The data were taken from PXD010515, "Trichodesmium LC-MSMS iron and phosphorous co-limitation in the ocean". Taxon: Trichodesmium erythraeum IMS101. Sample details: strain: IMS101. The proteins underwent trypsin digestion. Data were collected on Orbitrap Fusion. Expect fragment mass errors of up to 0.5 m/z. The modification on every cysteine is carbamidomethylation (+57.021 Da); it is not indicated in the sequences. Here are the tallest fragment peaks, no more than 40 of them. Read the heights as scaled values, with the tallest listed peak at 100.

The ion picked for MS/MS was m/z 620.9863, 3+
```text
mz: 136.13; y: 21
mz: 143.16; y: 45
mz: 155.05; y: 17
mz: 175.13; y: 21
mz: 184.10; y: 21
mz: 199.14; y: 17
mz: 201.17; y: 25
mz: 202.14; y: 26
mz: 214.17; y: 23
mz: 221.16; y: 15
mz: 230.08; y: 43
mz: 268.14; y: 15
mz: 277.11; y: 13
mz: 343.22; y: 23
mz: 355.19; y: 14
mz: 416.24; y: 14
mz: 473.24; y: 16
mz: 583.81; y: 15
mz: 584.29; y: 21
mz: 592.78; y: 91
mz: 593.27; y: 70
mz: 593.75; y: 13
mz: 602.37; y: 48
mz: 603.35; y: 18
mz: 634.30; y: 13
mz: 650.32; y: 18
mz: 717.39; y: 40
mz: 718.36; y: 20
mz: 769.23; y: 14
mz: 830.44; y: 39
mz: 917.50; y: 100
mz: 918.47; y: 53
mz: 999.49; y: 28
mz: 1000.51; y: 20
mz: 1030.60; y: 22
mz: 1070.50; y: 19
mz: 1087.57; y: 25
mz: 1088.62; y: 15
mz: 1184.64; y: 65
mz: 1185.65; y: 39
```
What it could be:
1) NDLGYNPGISLDEGLKR (99%)
PTMs: none
Theoretical neutral mass: 1859.9377 Da
Precursor error: -0.4 ppm
Matched intensity: 66%
Bonds covered: 12 of 16
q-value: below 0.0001
Species: Trichodesmium erythraeum
Residues whose order the peaks leave open: N1-D2, G4-Y5, G14-K16
Interpreted peaks: 917.50 [y8] | 592.78 [y11²⁺] | 1184.64 [y11] | 918.47 [y8 isotope] | 602.37 [y5] | 230.08 [b2] | 717.39 [y6] | 1185.65 [y11 isotope] | 830.44 [y7] | 202.14 [a2] | 1087.57 [y10] | 343.22 [b3] | 1030.60 [y9] | 175.13 [y1] | 136.13 [immonium Y] | 718.36 [y6 isotope] | 603.35 [y5 isotope] | 650.32 [y12²⁺] | 473.24 [y4] | 1088.62 [y10 isotope] | 583.81 [y11-H2O²⁺] | 416.24 [y3 or b8²⁺]